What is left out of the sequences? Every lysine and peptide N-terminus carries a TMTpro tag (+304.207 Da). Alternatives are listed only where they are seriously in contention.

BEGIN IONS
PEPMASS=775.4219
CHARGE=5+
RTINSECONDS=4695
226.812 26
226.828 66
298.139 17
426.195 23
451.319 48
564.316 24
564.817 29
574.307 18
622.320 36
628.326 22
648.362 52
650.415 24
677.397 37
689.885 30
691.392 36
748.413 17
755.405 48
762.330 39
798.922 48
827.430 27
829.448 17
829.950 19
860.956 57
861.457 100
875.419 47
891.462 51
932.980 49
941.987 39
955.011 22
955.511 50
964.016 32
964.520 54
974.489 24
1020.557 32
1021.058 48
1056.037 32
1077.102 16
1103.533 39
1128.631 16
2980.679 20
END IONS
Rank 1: VMAAIEEEPVRQPATLIPEAQPAPHQWQK (90%)
Modifications: only the fixed ones
Molecular formula: C162[13C]14H280N42[15N]4O49S
Calculated monoisotopic mass: 3872.0904 Da
Matched intensity: 49%
Bonds covered: 8 of 28
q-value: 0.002
Observed mass: 3872.073 Da
Fragment assignments: int PEA (298.14) | int PEAQ (426.20) | y1 (451.32) | y6^2 (564.32) | y6^2 iso1 (564.82) | y12^3 (574.31) | y8^2 (648.36) | b4 (677.40) | b12^2 (829.45) | b12^2 iso1 (829.95) | y12^2 (860.96) | y12^2 iso1 (861.46) | b15-H2O^2 (955.01) | b15-NH3^2 (955.51) | b15^2 (964.02) | b15^2 iso1 (964.52) | b16^2 (1020.56) | b16^2 iso1 (1021.06) | b17^2 (1077.10)

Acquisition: The proteins underwent trypsin digestion. The measurements were made on Orbitrap Fusion Lumos.